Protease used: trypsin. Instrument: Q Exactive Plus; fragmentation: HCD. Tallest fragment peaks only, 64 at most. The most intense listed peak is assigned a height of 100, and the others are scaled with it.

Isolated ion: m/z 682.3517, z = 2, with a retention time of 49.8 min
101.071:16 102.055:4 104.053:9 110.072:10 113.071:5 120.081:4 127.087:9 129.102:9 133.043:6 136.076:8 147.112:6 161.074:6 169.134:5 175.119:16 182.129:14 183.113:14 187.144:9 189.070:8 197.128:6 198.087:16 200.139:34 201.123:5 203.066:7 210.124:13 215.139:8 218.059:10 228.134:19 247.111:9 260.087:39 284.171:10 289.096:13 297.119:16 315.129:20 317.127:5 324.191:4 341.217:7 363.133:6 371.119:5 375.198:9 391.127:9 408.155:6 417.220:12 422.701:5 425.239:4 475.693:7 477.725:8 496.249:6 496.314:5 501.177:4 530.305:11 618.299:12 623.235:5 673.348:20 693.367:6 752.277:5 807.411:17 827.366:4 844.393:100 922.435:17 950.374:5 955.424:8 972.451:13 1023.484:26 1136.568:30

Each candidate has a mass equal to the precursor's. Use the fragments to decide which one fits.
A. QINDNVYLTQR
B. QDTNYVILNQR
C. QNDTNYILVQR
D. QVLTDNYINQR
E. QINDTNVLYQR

D - QVLTDNYINQR. Matched b and y ions stand at 1 for A, 3 for B, 1 for C, 10 for D and 1 for E.

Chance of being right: 99%
Annotated peaks:
| m/z | ion |
|---|---|
| 101.071 | a1 |
| 136.076 | imm. Y |
| 175.119 | y1 |
| 200.139 | a2 |
| 210.124 | b2-H2O |
| 228.134 | b2 |
| 324.191 | b3-NH3 |
| 341.217 | b3 |
| 417.220 | y3 |
| 425.239 | b4-NH3 |
| 530.305 | y4 |
| 673.348 | p-H2O(2+) |
| 693.367 | y5 |
| 807.411 | y6 |
| 922.435 | y7 |
| 1023.484 | y8 |
| 1136.568 | y9 |